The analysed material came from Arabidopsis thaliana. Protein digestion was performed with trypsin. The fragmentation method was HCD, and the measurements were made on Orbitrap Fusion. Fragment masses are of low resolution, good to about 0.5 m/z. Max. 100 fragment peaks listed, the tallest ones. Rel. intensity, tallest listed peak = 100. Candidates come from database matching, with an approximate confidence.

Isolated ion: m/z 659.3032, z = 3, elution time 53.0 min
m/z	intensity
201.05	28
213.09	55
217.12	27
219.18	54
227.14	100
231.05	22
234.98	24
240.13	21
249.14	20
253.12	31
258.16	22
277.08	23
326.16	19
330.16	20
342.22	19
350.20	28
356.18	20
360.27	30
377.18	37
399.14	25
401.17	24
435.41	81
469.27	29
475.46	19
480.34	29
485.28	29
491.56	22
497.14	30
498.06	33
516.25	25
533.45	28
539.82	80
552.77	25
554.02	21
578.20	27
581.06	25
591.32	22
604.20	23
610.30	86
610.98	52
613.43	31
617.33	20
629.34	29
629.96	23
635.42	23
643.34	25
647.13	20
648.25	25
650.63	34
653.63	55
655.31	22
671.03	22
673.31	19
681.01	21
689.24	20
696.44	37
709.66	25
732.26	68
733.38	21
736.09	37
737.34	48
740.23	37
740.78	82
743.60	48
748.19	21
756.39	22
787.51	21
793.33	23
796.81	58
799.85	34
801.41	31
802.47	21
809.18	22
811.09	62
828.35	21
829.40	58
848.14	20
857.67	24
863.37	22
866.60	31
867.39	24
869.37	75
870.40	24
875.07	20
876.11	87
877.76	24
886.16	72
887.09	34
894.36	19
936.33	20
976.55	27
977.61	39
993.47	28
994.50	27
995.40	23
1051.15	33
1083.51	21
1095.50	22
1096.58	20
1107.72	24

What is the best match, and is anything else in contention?
FPDHPDIATLHDNFEHA
Chance of being right: 99%

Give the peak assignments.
{"227.14": "y2", "740.78": "y13++", "435.41": "y7++", "539.82": "y14+++", "869.37": "y7", "732.26": "y6", "811.09": "b14++", "653.63": "prec-H2O+++", "737.34": "b13++", "498.06": "b9++", "866.60": "y15++", "497.14": "b4", "360.27": "b3", "217.12": "a2", "870.40": "y7 iso1", "809.18": "y14++", "733.38": "y6 iso1", "1083.51": "y9", "249.14": "b4++", "356.18": "y3", "617.33": "y5", "342.22": "b3-H2O"}

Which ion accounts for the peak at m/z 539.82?
The peak at m/z 539.82 comes from y14+++, that is, the last 14 residues (HPDIATLHDNFEHA), charge 3+.

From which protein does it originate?
Long chain acyl-CoA synthetase 6, peroxisomal (LACS6, Q8LPS1), residues 77 to 93 (not unique: other genes encoding it, 1).

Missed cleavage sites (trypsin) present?
Zero missed sites.

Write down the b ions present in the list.
b3, b4, b9, b13 and b14.